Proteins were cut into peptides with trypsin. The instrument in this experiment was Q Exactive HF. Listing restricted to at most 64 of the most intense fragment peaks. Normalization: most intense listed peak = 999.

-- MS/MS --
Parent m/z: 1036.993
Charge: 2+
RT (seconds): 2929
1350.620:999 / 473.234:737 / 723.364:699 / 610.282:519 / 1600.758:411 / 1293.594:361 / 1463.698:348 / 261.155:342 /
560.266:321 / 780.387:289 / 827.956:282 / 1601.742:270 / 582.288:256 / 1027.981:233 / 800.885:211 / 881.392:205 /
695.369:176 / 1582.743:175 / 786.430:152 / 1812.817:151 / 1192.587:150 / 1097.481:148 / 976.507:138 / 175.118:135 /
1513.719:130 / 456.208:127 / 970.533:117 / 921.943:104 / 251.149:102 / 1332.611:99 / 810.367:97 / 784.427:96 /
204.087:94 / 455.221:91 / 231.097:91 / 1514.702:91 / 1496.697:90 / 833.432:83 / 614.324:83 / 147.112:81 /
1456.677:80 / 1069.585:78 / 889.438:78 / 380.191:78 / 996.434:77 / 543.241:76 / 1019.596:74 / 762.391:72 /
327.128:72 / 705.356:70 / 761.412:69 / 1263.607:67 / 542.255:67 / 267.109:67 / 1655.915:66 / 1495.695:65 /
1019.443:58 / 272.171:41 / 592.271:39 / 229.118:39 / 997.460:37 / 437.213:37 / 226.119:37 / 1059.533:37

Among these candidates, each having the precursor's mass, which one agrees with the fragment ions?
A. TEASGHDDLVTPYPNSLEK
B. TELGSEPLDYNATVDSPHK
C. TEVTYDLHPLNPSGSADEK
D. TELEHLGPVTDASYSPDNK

The answer is D.

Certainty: confident, 99%
Labelled peaks:
y1 +K	147.112
y2 +N	261.155
y4 +PD	473.234
y5 +S	560.266
y7 +SY	810.367
y8 +A	881.392
y9 +D	996.434
y10 +T	1097.481
y12 +PV	1293.594
y13 +G	1350.620
y14 +L	1463.698
y17++ +LEH	921.943
b2 +TE	231.097
b5 +LEH	610.282
b6 +L	723.364
b7 +G	780.387
b9 +PV	976.507
b11 +TD	1192.587
b12 +A	1263.607
b14 +SY	1513.719
b15 +S	1600.758
b15++	800.885
b17 +PD	1812.817
y4-H2O	455.221
y4-NH3	456.208
y5-H2O	542.255
y5-NH3	543.241
y13-H2O	1332.611
b5-H2O	592.271
b6-H2O	705.356
b10-H2O	1059.533
b14-H2O	1495.695
b15-H2O	1582.743
a5	582.288
a6	695.369
p-H2O++	1027.981
int HL	251.149
int EH	267.109
int PDN	327.128
int LEH	380.191
int EHLG	437.213
b14-H2O iso1	1496.697